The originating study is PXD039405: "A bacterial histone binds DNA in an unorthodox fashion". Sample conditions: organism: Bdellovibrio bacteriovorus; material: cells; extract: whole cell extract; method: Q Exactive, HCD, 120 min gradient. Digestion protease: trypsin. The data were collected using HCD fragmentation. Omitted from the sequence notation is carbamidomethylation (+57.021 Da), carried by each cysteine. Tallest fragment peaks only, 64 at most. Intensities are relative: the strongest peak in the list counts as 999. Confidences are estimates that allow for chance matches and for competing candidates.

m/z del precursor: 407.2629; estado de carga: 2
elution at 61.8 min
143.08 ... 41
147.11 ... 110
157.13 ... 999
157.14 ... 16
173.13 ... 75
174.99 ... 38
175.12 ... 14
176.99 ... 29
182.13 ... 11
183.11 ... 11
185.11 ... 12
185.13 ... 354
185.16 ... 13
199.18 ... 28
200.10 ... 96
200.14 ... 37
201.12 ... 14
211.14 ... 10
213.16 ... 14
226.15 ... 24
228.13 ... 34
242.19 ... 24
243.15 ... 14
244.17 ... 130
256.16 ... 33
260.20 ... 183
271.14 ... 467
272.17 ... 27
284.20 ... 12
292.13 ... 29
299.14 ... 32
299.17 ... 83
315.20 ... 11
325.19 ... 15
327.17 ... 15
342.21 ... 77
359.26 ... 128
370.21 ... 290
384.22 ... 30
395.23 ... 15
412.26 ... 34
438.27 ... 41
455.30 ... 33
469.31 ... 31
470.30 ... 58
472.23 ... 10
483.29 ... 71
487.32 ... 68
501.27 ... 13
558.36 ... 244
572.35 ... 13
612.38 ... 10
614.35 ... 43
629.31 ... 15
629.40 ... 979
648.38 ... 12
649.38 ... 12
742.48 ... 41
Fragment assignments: 143.08 = int AA | 147.11 = y1 | 157.13 = a2 | 185.13 = b2 | 185.16 = int VL-CO | 200.10 = int AQ | 200.14 = int QV-CO | 213.16 = int VL | 228.13 = int QV | 242.19 = y2-H2O | 244.17 = y4^2+ | 256.16 = b3 | 260.20 = y2 | 271.14 = int AAQ | 299.17 = int AQV | 315.20 = y6^2+ | 359.26 = y3 | 370.21 = int AAQV | 384.22 = int LAAQ | 412.26 = int AQVL | 469.31 = y4-H2O | 470.30 = y4-NH3 | 487.32 = y4 | 558.36 = y5 | 629.40 = y6 | 742.48 = y7
Proposed peptides:
1. ALAAQVLK	0.99
Modifications: none; Formula: C37H68N10O10; Calculated mass: 812.5120 Da; Explained intensity: 85%; From protein: Glutamine amidotransferase (B9G79_01210, A0A1Z3N468); Position in protein: 89-96; Measured neutral mass: 812.511 Da; Residues whose order the peaks leave open: none